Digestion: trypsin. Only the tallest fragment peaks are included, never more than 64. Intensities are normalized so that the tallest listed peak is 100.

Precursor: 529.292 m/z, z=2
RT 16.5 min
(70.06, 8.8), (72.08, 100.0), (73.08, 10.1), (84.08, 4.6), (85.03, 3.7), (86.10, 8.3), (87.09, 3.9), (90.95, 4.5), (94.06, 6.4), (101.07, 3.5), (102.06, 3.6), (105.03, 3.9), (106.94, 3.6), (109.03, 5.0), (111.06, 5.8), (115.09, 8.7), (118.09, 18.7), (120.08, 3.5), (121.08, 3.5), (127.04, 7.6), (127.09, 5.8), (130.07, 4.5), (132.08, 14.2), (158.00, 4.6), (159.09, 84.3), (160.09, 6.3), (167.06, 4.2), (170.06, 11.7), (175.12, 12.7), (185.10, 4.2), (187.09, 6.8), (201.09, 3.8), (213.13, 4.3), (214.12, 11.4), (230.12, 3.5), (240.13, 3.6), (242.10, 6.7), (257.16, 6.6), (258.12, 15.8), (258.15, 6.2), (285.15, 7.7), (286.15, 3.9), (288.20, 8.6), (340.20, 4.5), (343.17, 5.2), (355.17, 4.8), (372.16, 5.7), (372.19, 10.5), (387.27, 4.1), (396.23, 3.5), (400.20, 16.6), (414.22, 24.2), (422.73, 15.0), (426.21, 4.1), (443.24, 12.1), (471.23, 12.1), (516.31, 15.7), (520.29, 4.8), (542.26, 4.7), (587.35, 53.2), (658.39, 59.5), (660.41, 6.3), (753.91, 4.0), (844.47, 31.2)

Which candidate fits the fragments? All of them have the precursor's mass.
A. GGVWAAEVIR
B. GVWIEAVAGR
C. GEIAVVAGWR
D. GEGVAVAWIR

It's A: GGVWAAEVIR. Series b and y, matched ions: 12 for A, 2 for B, 1 for C and 2 for D.

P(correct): 0.99
Fragment annotation: 72.08 -> imm V | 86.10 -> imm L/I | 102.06 -> imm E | 159.09 -> imm W | 175.12 -> y1 | 201.09 -> internal-AE | 214.12 -> b3 | 258.12 -> internal-WA | 288.20 -> y2 | 387.27 -> y3 | 400.20 -> b4 | 414.22 -> y7-NH3++ | 422.73 -> y7++ | 443.24 -> a5 | 471.23 -> b5 | 516.31 -> y4 | 520.29 -> precursor-H2O++ | 542.26 -> b6 | 587.35 -> y5 | 658.39 -> y6 | 844.47 -> y7